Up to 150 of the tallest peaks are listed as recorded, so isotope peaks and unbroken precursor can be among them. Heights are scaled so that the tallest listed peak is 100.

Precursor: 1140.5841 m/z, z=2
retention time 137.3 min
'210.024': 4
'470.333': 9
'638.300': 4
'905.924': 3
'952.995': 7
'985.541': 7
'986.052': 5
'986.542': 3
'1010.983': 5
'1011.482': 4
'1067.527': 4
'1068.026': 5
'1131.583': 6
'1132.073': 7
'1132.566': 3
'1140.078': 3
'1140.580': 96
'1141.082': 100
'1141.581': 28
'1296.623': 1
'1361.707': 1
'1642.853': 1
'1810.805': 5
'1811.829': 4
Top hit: HRQTDETELSVHETFPLLK
Est. probability: 0.45
Close rivals: HRQTDETELSVHETFPLIK, probability 0.45
The sequence fits with Ile and with Leu.
Fragment matches, assuming the first: 470.333 [y(4)], 1642.853 [y(14)], 638.300 [b(5)], 1296.623 [b(11)], 1810.805 [b(15)], 905.924 [b(15)++], 1010.983 [b(17)++], 1067.527 [b(18)++], 1131.583 [prec-H2O++], 1140.580 [prec++], 1011.482 [b(17)++ 13C], 1068.026 [b(18)++ 13C], 1141.082 [prec++ 13C], 1141.581 [prec++ 13C2]

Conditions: Species: Pseudomonas putida KT2440. The sample: strain: PaW85 (KT2440 isogenic); material: whole cells; genotype: wild type; medium: M9 glucose + casamino acids; time: mid-log phase. The digesting enzyme was trypsin. Instrument for these spectra: LTQ Orbitrap XL.